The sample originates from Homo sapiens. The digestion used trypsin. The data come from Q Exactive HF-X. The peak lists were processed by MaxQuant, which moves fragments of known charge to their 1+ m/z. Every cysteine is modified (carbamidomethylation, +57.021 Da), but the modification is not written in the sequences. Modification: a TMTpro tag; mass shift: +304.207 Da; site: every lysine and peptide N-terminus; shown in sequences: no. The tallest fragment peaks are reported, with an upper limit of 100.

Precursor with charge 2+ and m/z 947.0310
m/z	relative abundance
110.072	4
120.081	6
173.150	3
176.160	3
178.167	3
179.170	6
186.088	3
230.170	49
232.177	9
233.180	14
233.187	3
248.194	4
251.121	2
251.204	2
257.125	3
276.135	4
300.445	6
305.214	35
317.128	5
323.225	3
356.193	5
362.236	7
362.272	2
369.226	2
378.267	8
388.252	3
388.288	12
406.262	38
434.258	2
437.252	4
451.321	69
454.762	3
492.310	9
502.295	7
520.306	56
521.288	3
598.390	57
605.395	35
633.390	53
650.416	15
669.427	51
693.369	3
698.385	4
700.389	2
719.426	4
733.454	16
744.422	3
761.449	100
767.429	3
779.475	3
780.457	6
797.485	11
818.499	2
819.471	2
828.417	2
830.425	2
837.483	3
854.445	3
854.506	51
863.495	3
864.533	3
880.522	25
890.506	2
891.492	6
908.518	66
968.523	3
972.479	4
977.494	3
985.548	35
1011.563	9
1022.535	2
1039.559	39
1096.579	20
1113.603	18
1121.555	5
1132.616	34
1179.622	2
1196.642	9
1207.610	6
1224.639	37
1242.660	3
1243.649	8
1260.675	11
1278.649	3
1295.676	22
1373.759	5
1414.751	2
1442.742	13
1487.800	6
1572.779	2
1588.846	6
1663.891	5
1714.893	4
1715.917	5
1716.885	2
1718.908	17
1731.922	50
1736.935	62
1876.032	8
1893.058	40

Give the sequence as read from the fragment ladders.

Given a precursor m/z of 947.0310 and a charge of 2+, the neutral mass equals 1892.047 Da.

y ions: C-terminus first, starting mass water plus a proton (19.018):
y1 451.321: +432.303 = K(+304.21)
y2 598.390: +147.069 = F
y3 669.427: +71.037 = A
y4 797.485: +128.058 = Q
y5 854.506: +57.021 = G
y6 985.548: +131.042 = M
y7 1132.616: +147.068 = F
y8 1260.675: +128.059 = Q
y9 1373.759: +113.084 = L/I
y10 1487.800: +114.041 = N
From the last y ion to the intact peptide (MH+): 405.25 = T with the terminal +304.21

b series read N-terminus first; origin at a proton (1.007):
b1 406.262: +405.255 = T with the terminal +304.21
b2 520.306: +114.044 = N
b3 633.390: +113.084 = L/I
b4 761.449: +128.059 = Q
b5 908.518: +147.069 = F
b6 1039.559: +131.041 = M
b7 1096.579: +57.020 = G
b8 1224.639: +128.060 = Q
b9 1295.676: +71.037 = A
b10 1442.742: +147.066 = F
Last b -> MH+ - H2O (whole peptide): 432.30 = K(+304.21)

Sequence matched: TNLQFMGQAFK (theoretical mass 1892.048 Da). Note that the steps do not separate L from I.

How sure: firm
Peaks accounted for: 451.32 y1 +K, 598.39 y2 +F, 669.43 y3 +A, 797.49 y4 +Q, 854.51 y5 +G, 985.55 y6 +M, 1132.62 y7 +F, 1260.68 y8 +Q, 1373.76 y9 +L, 1487.80 y10 +N, 406.26 b1 +T, 520.31 b2 +N, 633.39 b3 +L, 761.45 b4 +Q, 908.52 b5 +F, 1039.56 b6 +M, 1096.58 b7 +G, 1224.64 b8 +Q, 1295.68 b9 +A, 1442.74 b10 +F, 779.48 y4-H2O, 780.46 y4-NH3, 837.48 y5-NH3, 968.52 y6-NH3, 1243.65 y8-NH3, 502.30 b2-H2O, 744.42 b4-NH3, 890.51 b5-H2O, 891.49 b5-NH3, 1022.54 b6-NH3, 1207.61 b8-NH3, 1278.65 b9-NH3, 378.27 a1, 492.31 a2, 605.40 a3, 733.45 a4, 880.52 a5, 1011.56 a6, 1196.64 a8, 1414.75 a10, 1893.06 prec, 186.09 int(GQ), 257.13 int(GQA), 276.14 int(QF), 317.13 int(MGQ), 356.19 int(NLQ), 120.08 imm(F), 305.21 tag ion